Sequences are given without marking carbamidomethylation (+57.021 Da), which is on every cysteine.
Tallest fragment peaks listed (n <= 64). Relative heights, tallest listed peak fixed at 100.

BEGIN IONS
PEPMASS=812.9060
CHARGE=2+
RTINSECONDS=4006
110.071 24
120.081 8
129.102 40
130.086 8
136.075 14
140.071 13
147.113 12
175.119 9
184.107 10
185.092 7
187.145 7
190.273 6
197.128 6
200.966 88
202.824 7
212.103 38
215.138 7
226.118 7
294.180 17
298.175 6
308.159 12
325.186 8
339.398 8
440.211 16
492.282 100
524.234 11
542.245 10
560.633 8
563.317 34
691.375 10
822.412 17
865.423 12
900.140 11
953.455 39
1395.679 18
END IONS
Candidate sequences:
- QTIDTLMMQAPTFK	0.99
PTMs: none; Share of listed intensity explained: 58%; Protein match: Tetratricopeptide repeat protein 39B isoform X1 (413787, A0A7M7M1H8); Position in protein: 380-393; Protein's organism: Apis mellifera; Neutral mass: 1623.797 Da; Stretches of unproven order: Q1-L6, P11-T12
Fragment assignments: 120.081: F immonium | 129.102: y1-H2O+ | 130.086: y1-NH3+ | 147.113: y1+ | 187.145: internal-TI-CO | 197.128: internal-TI-H2O | 212.103: b2-H2O+ | 215.138: internal-TI | 294.180: y2+ | 325.186: b3-H2O+ | 440.211: b4-H2O+ | 492.282: y4+ | 542.245: b5-NH3+ | 563.317: y5+ | 691.375: y6+ | 822.412: y7+ | 953.455: y8+

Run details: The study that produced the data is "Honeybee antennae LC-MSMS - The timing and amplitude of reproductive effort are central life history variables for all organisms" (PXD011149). The sample originates from Apis mellifera. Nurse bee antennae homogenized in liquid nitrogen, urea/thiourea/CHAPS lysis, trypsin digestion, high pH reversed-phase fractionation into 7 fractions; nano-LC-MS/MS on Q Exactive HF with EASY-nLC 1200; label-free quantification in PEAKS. The digesting enzyme was trypsin.